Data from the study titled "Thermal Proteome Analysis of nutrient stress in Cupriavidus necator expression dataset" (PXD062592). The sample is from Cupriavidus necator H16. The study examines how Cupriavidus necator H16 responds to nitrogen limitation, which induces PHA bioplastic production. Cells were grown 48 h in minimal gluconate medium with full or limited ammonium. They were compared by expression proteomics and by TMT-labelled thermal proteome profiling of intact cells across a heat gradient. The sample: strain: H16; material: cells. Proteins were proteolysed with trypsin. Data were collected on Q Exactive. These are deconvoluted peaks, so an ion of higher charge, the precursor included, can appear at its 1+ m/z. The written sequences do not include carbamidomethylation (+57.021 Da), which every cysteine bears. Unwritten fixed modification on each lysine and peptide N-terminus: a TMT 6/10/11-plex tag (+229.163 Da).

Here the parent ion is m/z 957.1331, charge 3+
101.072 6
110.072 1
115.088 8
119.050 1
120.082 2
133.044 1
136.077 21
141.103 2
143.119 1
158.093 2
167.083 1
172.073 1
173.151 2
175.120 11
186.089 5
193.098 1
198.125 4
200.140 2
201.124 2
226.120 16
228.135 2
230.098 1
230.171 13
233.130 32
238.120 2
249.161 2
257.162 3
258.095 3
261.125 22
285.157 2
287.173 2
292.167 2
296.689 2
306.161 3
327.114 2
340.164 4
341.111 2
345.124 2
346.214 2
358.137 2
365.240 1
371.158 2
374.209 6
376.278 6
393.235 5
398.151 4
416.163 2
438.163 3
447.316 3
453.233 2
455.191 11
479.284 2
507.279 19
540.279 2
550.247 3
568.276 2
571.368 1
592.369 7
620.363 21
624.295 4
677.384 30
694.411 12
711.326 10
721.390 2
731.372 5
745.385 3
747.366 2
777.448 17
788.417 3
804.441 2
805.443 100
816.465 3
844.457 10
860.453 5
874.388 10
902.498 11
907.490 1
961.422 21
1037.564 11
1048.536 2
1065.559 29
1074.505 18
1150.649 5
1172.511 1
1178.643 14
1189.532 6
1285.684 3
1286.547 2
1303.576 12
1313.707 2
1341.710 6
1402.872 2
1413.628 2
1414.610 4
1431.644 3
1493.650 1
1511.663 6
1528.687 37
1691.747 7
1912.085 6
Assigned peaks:
y1 +R: 175.120
y2 +M: 306.161
y3 +F: 453.233
y5 +GN: 624.295
y6 +S: 711.326
y7 +Y: 874.388
y8 +S: 961.422
y9 +L: 1074.505
y10 +D: 1189.532
y11 +N: 1303.576
y12 +Q: 1431.644
y13 +P: 1528.687
y14 +Y: 1691.747
b1 +Y: 393.235
b2 +N: 507.279
b3 +I: 620.363
b4 +G: 677.384
b5 +Q: 805.443
b6 +P: 902.498
b7 +Y: 1065.559
b8 +I: 1178.643
b9 +Y: 1341.710
y1-NH3: 158.093
y4-NH3: 550.247
y10-NH3: 1172.511
y11-NH3: 1286.547
y12-H2O: 1413.628
y12-NH3: 1414.610
y13-NH3: 1511.663
b5-NH3: 788.417
b7-NH3: 1048.536
a1: 365.240
a2: 479.284
a3: 592.369
a5: 777.448
a7: 1037.564
a8: 1150.649
a9: 1313.707
int(GN): 172.073
int(GQ): 186.089
int(QP-CO): 198.125
int(NI-CO): 200.140
int(LS): 201.124
int(QP): 226.120
int(NI): 228.135
int(PY-CO): 233.130
int(PY): 261.125
int(NIG): 285.157
int(PQN): 340.164
int(QND): 358.137
int(PYI): 374.209
int(PQND): 455.191
int(PQNDL): 568.276
immonium Q: 101.072
immonium F: 120.082
immonium Y: 136.077
intact tag: 230.171
Rank 1: YNIGQPYIYPQNDLSYSGNFMR
How sure: 0.99
Other possibilities: none found
Theoretical neutral mass: 2868.3744 Da; Mass error: +1.1 ppm; Explained intensity: 83%; Bonds covered: 20 of 21; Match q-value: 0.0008; Taxon: Cupriavidus necator; Neutral mass: 2868.377 Da; Order not shown by the fragments: G18-N19